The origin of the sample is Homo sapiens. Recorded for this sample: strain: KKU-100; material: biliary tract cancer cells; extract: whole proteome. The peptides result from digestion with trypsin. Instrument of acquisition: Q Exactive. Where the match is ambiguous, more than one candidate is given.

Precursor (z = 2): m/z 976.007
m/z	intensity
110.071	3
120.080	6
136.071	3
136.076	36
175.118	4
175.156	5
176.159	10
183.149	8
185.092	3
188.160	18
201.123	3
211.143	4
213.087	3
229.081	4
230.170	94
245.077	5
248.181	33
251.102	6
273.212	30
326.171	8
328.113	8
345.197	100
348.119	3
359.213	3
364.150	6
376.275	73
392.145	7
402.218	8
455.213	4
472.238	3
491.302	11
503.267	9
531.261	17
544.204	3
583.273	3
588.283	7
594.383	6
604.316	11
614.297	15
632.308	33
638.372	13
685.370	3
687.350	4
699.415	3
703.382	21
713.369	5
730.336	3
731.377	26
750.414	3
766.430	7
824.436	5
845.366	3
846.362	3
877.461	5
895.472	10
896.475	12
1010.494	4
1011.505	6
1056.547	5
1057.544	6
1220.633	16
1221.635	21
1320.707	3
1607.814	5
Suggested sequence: (tmt)-N(deam)GETVPIDEQFDK(tmt)
Confidence: confident
Not ruled out: none
Explained intensity: 69% | Order not fixed by the main ion series: P6-I7
Peak assignments:
y1	376.275
y2	491.302
y3	638.372
y4	766.430
y5	895.472
y6	1010.494
y8	1220.633
b1	345.197
b2	402.218
b3	531.261
b4	632.308
b5	731.377
b8	1056.547
y5-H2O	877.461
b4-H2O	614.297
b5-H2O	713.369
a3	503.267
a4	604.316
a5	703.382
internal PI-CO	183.149
internal TV	201.123
internal PI	211.143
internal DE	245.077
internal PID	326.171
internal PIDE	455.213
internal PIDEQ	583.273
internal PIDEQF	730.336
imm F	120.080
cleaved tag	230.170
b8 isotope	1057.544
y8 isotope	1221.635